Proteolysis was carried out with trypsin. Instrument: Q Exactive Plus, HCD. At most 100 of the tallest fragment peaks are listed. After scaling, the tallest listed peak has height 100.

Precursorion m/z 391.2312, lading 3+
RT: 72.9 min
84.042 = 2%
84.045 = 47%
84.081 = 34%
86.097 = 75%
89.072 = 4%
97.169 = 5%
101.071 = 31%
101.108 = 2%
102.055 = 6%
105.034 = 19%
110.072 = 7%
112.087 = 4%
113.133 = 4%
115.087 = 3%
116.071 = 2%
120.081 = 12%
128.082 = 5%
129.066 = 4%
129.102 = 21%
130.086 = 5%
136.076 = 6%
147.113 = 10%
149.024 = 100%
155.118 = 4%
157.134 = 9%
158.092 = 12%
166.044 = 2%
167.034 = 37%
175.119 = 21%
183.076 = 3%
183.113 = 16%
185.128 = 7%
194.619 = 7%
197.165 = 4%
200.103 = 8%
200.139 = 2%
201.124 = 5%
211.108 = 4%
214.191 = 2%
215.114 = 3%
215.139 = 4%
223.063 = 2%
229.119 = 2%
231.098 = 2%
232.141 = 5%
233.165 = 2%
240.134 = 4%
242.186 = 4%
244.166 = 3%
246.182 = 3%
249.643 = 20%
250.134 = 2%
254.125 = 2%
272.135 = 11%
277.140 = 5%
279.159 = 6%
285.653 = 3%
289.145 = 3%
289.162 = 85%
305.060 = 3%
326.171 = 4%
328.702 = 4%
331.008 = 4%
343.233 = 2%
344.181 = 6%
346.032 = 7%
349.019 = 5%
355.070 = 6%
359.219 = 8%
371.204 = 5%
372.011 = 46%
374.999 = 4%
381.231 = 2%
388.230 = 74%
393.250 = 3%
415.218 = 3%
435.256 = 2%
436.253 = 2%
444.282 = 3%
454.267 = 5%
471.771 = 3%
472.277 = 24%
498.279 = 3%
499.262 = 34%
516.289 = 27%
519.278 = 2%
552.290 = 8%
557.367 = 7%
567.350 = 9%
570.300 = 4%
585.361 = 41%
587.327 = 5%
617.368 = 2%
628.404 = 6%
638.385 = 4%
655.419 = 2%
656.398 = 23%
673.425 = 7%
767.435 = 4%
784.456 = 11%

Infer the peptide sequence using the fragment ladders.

Taking the precursor at m/z 391.2312 with its charge of 3+, we get a neutral mass of 1170.672 Da.

With water plus a proton (19.018) as the starting point, the y ladder from the C-terminus reads:
y1 175.119: +156.101 = R
y2 232.141: +57.022 = G
y3 289.162: +57.021 = G
y4 388.230: +99.068 = V
y5 516.289: +128.059 = Q
y6 587.327: +71.038 = A
Delta mass, final y ion to intact peptide (MH+): 584.35 = a gap, left open

In the b series, reading runs from the N-terminus and begins at a proton (1.007):
b2 242.186: +241.179 = a gap that could be K + L/I
b3 343.233: +101.047 = T
b4 472.277: +129.044 = E
b5 585.361: +113.084 = L/I
b6 656.398: +71.037 = A
b7 784.456: +128.058 = Q

What the steps support is <gap 241.179>TELAQVGGR; they leave the rest open. Mass does not tell L from I, so L stands for either.

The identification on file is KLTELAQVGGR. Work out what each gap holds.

241.179: KL, 241.179 by calculation
The whole peptide comes to 1170.672 Da, against 1170.672 measured.

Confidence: 99%
Assignments: 175.119 is y1+ | 232.141 is y2+ | 289.162 is y3+ | 388.230 is y4+ | 194.619 is y4++ | 516.289 is y5+ | 587.327 is y6+ | 242.186 is b2+ | 343.233 is b3+ | 472.277 is b4+ | 585.361 is b5+ | 656.398 is b6+ | 328.702 is b6++ | 784.456 is b7+ | 158.092 is y1-NH3+ | 215.114 is y2-NH3+ | 272.135 is y3-NH3+ | 371.204 is y4-NH3+ | 499.262 is y5-NH3+ | 250.134 is y5-NH3++ | 570.300 is y6-NH3+ | 285.653 is y6-NH3++ | 454.267 is b4-H2O+ | 567.350 is b5-H2O+ | 638.385 is b6-H2O+ | 767.435 is b7-NH3+ | 101.108 is a1+ | 214.191 is a2+ | 444.282 is a4+ | 557.367 is a5+ | 628.404 is a6+ | 157.134 is int LA-CO | 185.128 is int LA | 200.103 is int AQ | 215.139 is int LT | 231.098 is int TE | 326.171 is int LTE-H2O | 344.181 is int LTE | 415.218 is int TELA | 84.045 is immonium E-H2O | 84.081 is immonium K-NH3 | 86.097 is immonium L/I | 101.071 is immonium Q | 102.055 is immonium E | 112.087 is immonium R-NH3